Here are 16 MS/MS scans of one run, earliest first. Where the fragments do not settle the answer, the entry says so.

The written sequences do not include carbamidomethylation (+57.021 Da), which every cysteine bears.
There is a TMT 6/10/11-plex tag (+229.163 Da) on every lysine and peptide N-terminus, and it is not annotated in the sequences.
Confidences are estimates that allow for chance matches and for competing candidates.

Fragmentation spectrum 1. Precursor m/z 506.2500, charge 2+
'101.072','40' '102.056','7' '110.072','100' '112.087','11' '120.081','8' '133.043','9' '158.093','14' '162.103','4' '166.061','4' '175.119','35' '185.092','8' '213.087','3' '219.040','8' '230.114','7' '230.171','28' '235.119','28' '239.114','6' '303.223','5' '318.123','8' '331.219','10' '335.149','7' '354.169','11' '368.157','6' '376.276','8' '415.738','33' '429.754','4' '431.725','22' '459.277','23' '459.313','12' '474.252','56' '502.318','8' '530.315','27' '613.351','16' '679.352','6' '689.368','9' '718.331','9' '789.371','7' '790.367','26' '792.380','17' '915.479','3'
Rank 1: unidentified
Measured neutral mass: 1010.485 Da

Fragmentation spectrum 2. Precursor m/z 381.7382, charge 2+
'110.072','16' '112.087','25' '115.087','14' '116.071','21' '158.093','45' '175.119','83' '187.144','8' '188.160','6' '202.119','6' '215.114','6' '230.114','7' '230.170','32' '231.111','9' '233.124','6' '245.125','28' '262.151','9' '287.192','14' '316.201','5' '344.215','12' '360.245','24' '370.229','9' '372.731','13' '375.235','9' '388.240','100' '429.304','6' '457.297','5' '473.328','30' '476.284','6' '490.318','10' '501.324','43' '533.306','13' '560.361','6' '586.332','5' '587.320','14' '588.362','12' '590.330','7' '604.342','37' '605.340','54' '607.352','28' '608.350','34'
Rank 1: none found
Measured neutral mass: 761.462 Da

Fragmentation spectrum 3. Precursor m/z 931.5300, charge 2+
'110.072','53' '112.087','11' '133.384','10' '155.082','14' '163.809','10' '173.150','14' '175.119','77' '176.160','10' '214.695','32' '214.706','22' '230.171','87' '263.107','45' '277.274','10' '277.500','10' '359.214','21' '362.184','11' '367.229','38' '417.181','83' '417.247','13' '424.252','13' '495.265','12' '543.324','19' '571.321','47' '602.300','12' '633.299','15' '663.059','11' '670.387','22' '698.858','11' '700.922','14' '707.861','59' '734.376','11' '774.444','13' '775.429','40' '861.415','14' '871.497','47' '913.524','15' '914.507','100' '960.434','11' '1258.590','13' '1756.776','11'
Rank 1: unknown
Measured neutral mass: 1861.045 Da

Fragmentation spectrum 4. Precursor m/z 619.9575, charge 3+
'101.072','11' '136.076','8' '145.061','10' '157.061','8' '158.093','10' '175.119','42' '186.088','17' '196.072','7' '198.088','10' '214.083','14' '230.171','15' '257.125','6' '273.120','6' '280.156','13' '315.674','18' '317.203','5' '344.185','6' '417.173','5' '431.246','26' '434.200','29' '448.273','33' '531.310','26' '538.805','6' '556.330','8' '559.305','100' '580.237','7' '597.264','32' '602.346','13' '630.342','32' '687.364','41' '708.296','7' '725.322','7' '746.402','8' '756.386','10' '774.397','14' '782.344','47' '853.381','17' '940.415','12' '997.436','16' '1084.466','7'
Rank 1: DSGFSNCSSDHFLR [doubtful]
Measured neutral mass: 1856.851 Da
Assignments:
175.12: y1
687.36: y5
344.19: y5(2+)
774.40: y6
997.44: b7
1084.47: b8
158.09: y1-17
756.39: y6-18
317.20: a1
230.17: whole tag

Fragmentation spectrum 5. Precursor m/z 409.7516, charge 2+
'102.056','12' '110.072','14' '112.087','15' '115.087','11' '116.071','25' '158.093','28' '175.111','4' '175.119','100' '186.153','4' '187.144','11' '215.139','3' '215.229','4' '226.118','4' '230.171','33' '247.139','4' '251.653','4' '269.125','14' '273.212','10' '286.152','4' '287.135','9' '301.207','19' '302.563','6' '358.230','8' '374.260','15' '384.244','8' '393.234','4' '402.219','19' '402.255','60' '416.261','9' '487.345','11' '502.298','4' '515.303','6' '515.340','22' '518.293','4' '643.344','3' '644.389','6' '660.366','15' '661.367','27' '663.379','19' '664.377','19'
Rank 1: unknown
Measured neutral mass: 817.489 Da

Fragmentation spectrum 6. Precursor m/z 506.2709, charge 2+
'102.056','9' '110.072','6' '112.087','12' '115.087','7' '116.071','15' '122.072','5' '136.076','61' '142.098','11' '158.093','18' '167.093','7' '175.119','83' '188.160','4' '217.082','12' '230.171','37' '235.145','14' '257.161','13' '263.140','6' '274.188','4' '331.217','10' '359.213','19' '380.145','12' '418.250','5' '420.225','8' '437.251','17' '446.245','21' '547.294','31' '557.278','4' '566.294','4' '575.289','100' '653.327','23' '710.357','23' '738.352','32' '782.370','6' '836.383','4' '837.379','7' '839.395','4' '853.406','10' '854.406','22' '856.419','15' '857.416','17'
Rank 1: not identified
Measured neutral mass: 1010.527 Da

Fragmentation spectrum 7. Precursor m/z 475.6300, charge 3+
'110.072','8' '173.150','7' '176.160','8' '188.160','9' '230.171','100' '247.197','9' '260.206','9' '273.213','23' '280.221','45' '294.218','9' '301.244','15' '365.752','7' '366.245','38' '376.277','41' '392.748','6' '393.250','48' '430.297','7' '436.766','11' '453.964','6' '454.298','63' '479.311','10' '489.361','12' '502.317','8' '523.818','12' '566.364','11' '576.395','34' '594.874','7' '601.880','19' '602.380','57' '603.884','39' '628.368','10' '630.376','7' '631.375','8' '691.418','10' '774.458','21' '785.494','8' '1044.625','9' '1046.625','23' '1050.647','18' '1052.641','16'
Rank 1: not identified
Measured neutral mass: 1423.868 Da

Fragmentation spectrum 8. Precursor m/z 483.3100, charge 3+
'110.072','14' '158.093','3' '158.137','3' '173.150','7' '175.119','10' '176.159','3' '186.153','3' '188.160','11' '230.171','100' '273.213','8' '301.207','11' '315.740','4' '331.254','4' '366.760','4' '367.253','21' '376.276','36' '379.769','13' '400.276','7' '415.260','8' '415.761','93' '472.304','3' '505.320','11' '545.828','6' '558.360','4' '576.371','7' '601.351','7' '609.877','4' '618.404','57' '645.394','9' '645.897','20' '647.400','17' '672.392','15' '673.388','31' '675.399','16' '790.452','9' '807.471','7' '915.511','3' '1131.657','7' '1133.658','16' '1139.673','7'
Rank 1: no peptide assigned
Measured neutral mass: 1446.908 Da

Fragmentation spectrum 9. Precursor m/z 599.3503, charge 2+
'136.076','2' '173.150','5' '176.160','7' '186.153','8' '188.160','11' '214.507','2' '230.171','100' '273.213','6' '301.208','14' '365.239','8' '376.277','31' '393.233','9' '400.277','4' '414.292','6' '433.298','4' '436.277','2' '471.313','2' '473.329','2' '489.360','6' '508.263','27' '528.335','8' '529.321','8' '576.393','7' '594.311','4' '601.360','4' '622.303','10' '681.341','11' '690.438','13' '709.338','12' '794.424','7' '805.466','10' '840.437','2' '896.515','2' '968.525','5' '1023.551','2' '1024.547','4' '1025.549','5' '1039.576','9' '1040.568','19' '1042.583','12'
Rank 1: not identified
Measured neutral mass: 1196.686 Da

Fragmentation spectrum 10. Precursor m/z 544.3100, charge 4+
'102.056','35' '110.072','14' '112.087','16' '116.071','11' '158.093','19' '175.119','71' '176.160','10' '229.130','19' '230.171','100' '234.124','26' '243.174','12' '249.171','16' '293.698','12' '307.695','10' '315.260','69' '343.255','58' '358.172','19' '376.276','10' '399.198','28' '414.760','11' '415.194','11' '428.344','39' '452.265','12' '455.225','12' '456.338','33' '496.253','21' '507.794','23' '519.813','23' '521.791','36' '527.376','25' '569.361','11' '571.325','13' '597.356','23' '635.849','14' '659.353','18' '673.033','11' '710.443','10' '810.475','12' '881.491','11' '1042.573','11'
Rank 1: no peptide assigned
Measured neutral mass: 2173.211 Da

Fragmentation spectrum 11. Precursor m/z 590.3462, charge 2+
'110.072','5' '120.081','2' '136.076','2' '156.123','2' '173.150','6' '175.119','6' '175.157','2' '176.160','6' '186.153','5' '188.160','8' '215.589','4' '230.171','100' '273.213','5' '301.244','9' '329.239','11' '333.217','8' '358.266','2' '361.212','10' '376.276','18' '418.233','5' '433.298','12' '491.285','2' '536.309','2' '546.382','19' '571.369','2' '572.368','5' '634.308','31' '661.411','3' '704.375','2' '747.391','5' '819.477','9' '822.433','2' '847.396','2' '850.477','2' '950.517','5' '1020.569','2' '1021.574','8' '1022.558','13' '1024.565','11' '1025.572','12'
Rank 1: no reliable match
Measured neutral mass: 1178.678 Da

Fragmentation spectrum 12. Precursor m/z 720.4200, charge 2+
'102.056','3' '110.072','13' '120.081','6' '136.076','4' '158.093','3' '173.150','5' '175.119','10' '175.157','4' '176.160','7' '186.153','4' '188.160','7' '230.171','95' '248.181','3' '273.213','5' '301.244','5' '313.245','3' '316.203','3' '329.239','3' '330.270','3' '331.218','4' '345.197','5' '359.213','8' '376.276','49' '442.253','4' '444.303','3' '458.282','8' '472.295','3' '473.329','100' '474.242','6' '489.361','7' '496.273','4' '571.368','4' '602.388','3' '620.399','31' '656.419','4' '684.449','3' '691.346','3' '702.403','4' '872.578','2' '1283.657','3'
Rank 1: unidentified
Measured neutral mass: 1438.825 Da

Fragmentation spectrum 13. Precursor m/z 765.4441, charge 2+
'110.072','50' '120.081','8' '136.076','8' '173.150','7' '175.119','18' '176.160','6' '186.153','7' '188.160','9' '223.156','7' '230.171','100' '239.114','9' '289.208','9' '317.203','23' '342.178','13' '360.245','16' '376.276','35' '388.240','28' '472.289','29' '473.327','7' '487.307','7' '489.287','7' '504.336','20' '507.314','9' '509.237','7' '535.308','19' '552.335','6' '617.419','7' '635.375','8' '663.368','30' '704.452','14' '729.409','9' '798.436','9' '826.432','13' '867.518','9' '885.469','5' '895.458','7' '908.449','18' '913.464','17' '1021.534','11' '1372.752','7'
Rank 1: AFSQYNTLK [leaning]
Measured neutral mass: 1528.874 Da
Assignments:
376.28: y1
704.45: y4
867.52: y5
535.31: b3
663.37: b4
826.43: b5
489.29: y6-18(2+)
507.31: a3
635.38: a4
798.44: a5
120.08: imm F
136.08: imm Y
230.17: whole tag

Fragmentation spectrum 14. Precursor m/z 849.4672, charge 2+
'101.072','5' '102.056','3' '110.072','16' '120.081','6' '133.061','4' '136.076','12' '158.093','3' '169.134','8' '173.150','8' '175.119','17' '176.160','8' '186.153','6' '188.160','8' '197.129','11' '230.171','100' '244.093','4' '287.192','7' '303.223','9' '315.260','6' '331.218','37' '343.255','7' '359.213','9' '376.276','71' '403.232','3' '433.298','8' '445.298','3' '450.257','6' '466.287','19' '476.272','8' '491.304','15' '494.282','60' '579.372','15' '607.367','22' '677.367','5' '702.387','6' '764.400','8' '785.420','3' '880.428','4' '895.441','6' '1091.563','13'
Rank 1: not identified
Measured neutral mass: 1696.920 Da

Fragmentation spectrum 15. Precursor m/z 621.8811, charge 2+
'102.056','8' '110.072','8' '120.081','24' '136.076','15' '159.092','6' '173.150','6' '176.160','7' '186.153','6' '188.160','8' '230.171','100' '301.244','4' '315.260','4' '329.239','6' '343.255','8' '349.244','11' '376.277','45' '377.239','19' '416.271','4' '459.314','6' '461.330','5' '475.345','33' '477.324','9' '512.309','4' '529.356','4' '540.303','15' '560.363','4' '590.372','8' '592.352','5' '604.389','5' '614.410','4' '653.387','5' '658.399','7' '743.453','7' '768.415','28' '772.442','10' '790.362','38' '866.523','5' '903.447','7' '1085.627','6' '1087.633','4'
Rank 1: none found
Measured neutral mass: 1241.748 Da

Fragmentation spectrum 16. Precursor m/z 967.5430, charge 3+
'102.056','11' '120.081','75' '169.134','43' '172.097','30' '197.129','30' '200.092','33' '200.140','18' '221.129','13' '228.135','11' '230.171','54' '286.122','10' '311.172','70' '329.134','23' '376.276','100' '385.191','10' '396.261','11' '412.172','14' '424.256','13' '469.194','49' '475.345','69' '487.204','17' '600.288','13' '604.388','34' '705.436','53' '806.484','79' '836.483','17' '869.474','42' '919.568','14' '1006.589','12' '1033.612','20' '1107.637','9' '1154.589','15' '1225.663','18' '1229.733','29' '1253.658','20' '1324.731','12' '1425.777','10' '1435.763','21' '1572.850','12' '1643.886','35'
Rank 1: unassigned
Measured neutral mass: 2899.607 Da

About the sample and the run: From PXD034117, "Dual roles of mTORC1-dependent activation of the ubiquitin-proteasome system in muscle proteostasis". Sampled organism(s): Mus musculus. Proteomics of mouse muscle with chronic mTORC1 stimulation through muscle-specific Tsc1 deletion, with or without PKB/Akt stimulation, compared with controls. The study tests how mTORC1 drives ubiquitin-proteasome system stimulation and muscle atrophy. Recorded for this sample: material: skeletal muscle. Digest: trypsin. Instrument = Q Exactive HF.